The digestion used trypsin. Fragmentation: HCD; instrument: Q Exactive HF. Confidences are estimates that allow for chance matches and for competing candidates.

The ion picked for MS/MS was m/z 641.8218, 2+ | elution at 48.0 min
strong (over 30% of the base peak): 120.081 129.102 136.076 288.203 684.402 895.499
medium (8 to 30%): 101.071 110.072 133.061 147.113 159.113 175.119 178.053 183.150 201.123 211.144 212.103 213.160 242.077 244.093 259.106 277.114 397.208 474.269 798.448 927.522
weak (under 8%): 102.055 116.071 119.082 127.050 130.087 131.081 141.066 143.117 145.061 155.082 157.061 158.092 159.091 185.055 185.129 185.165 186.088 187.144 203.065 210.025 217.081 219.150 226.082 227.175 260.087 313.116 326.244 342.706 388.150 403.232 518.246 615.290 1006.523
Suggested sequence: GSDQPNPLADLR
Confidence: high, 99%
Other contenders: none in contention
Modified residues: none
Elemental formula: C53H87N17O20
Calculated monoisotopic mass: 1281.6313 Da
Precursor error: -1.8 ppm
Bonds covered: 9 of 11
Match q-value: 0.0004
Order taken from the database: G1-S2, P7-L8
Identified fragments:
* 101.071 = imm(Q)
* 127.050 = b2-18
* 145.061 = b2
* 158.092 = y1-17
* 175.119 = y1
* 183.150 = int(PL-28)
* 185.055 = int(SD-18)
* 185.129 = int(LA)
* 203.065 = int(SD)
* 211.144 = int(PL)
* 212.103 = int(PN)
* 242.077 = b3-18
* 244.093 = int(DQ)
* 260.087 = b3
* 288.203 = y2
* 342.706 = y6^2+
* 388.150 = b4
* 397.208 = int(PLAD)
* 403.232 = y3
* 474.269 = y4
* 684.402 = y6
* 798.448 = y7
* 895.499 = y8
* 1006.523 = y9-17